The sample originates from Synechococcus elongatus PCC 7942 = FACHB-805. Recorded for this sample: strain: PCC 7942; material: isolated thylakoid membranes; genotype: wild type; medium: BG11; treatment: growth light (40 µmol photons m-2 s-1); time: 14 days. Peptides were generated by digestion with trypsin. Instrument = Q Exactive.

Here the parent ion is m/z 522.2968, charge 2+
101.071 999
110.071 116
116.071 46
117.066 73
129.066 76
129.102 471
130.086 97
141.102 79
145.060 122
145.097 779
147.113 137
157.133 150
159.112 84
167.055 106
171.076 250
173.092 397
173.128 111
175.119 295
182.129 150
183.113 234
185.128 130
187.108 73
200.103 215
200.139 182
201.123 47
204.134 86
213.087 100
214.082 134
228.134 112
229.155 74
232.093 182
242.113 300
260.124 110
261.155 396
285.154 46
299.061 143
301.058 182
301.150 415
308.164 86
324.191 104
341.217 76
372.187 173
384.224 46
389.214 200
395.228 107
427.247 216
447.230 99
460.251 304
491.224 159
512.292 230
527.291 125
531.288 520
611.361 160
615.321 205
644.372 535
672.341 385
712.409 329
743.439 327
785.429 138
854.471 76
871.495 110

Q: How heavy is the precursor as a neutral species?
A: First m/z − 1.00728, then × 2: 1042.579 Da.

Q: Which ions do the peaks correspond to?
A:
147.113  y1 +K
204.134  y2 +G
261.155  y3 +G
389.214  y4 +Q
460.251  y5 +A
531.288  y6 +A
644.372  y7 +L
743.439  y8 +V
871.495  y9 +Q
173.092  b2 +TA
301.150  b3 +Q
129.102  y1-H2O
130.086  y1-NH3
187.108  y2-NH3
372.187  y4-NH3
854.471  y9-NH3
145.097  a2
341.217  internal-QVL
384.224  internal-LAAQ
101.071  imm(Q)

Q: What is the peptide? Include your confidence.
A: TAQVLAAQGGK 0.99

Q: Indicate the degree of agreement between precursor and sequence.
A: m/z calculated: 522.2958. Resulting error: +1.9 ppm.